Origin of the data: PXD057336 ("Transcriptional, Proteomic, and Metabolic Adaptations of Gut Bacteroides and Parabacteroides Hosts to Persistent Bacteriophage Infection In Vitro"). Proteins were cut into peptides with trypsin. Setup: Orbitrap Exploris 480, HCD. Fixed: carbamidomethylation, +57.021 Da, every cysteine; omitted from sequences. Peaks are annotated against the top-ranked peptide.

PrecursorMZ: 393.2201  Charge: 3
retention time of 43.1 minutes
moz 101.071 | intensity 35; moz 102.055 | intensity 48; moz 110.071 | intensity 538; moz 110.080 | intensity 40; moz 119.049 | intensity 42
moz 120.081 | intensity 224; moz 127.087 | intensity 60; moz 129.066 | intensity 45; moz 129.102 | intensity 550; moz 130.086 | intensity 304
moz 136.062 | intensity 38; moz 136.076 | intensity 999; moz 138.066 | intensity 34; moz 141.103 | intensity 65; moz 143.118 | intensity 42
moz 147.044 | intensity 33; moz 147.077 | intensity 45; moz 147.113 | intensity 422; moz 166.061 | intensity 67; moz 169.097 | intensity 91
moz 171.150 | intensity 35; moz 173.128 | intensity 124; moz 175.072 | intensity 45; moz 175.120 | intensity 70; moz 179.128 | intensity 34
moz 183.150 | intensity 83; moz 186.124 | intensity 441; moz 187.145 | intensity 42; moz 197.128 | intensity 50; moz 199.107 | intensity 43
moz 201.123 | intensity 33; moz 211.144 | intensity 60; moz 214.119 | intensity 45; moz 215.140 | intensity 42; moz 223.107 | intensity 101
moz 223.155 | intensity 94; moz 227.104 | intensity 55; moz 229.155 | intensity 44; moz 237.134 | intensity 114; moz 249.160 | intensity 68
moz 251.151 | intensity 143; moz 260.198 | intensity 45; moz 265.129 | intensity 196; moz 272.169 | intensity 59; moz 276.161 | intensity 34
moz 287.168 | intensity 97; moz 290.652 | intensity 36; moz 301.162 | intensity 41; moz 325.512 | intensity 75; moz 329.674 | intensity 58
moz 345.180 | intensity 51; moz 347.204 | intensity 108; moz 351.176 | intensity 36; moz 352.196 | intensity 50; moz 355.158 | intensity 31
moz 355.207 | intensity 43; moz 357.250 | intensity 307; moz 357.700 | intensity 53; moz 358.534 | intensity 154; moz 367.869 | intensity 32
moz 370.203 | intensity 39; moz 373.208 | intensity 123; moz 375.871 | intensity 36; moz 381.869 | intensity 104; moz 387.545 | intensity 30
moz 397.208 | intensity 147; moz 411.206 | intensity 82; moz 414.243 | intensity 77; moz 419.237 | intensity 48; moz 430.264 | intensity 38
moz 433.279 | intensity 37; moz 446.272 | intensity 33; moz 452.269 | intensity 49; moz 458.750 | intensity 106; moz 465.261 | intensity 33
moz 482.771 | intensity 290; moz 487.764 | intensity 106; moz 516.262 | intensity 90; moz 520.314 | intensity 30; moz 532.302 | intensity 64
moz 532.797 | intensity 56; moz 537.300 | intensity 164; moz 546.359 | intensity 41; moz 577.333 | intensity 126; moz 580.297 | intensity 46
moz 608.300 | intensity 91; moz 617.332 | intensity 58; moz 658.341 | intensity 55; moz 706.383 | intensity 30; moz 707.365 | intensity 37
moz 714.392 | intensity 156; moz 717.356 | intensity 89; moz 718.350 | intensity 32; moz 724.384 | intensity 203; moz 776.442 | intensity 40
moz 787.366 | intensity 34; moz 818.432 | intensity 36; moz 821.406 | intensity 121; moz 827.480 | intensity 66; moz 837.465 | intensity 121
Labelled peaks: y1 +K = 147.113 | y2 +L = 260.198 | y3 +P = 357.250 | y3++ = 179.128 | y4 +Y = 520.314 | y5 +G = 577.333 | y6 +H = 714.392 | y6++ = 357.700 | y7 +L = 827.480 | y7++ = 414.243 | y8++ +H = 482.771 | y9++ +V = 532.302 | y9+++ = 355.207 | b2 +NV = 214.119 | b3 +H = 351.176 | b5++ +LH = 301.162 | b6 +G = 658.341 | b6++ = 329.674 | b7 +Y = 821.406 | b7++ = 411.206 | y1-H2O = 129.102 | y1-NH3 = 130.086 | a2 = 186.124 | parent-NH3+++ = 387.545 | int(PL-CO) = 183.150 | int(PL) = 211.144 | int(HL-CO) = 223.155 | int(VH) = 237.134 | int(HL) = 251.151 | imm(H) = 110.071 | imm(Y) = 136.076
Best hit: NVHLHGYPLK
Match probability: 99%
Close rivals: -
Formula: C55H84N16O13; Precursor mass error: -1.6 ppm; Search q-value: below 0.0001; Protein's organism: Bacteroides intestinalis; Observed mass: 1176.638 Da; Stretches of unproven order: none